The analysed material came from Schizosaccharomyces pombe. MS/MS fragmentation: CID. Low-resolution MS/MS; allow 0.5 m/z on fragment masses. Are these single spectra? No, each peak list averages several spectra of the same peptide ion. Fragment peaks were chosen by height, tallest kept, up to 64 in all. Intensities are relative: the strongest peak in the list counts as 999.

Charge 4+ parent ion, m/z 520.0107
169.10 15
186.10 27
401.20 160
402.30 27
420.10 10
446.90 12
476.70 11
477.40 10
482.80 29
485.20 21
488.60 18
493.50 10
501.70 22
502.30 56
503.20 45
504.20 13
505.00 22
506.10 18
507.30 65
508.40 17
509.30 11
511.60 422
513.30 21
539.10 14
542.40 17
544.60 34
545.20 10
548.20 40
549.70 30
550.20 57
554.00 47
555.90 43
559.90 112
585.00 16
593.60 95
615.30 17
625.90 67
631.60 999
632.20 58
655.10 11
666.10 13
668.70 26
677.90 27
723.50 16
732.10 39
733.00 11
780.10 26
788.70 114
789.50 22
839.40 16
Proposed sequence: GQNLQHLQEHYNITPER (very strong)
Theoretical neutral mass: 2076.0137 Da
Share of listed intensity explained: 54%
Species: Schizosaccharomyces pombe
Residues whose order the peaks leave open: G1-Q2, N3-N12, P15-R17
Assigned peaks: b2 (186.10); y3 (401.20); y3 M+1 (402.30); y4-NH3 (485.20); y4 (502.30); b14³⁺ (559.90); b10²⁺ or y14³⁺ (593.60); y15³⁺ (631.60); b12²⁺ (732.10); b13²⁺ (788.70)